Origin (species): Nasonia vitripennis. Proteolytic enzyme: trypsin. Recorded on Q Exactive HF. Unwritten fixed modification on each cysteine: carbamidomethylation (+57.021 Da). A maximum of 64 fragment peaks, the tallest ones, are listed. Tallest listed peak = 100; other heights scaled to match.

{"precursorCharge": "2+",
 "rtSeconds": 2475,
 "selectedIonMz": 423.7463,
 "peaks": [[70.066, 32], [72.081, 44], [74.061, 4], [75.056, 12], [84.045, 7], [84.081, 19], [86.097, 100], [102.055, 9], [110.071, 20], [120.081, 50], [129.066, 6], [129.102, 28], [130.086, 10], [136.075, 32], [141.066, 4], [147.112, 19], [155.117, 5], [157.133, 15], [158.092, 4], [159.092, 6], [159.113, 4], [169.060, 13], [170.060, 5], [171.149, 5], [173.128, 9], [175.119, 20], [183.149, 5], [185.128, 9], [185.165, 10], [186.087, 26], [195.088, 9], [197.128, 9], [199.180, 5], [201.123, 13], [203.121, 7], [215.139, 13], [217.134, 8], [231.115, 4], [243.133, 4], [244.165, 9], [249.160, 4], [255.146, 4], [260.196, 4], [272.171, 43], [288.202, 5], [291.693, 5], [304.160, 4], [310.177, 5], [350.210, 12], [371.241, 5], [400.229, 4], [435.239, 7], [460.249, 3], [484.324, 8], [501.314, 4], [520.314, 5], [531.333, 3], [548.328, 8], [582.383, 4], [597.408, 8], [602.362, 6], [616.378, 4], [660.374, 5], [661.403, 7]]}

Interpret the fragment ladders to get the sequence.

For the precursor at m/z 423.7463 in charge state 2+, the neutral mass is 845.478 Da.

The y ions, taken from the C-terminus, build up from water plus a proton (19.018):
y1 175.119: +156.101 = R
y2 288.202: +113.083 = L/I
y3 435.239: +147.037 = M(+15.99)
y4 548.328: +113.089 = L/I
y5 661.403: +113.075 = L/I
Spacing between the final y ion and MH+: 185.08 = a gap consistent with A + N, or G + Q

What the steps support is [185.08]LLM(+15.99)LR; they leave the rest open. I and L are not distinguished.

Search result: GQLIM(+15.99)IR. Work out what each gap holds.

The gap of 185.08 is GQ, calculated 185.080.
The whole peptide comes to 845.479 Da, against 845.478 measured.

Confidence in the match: 99%
Explained peaks:
imm. Q-NH3	84.045
imm. L/I	86.097
a2	158.092
b2-NH3	169.060
y1	175.119
b2	186.087
y2	288.202
y3-CH4SO	371.241
y3	435.239
y4-CH4SO	484.324
y4	548.328
y5-CH4SO	597.408
y5	661.403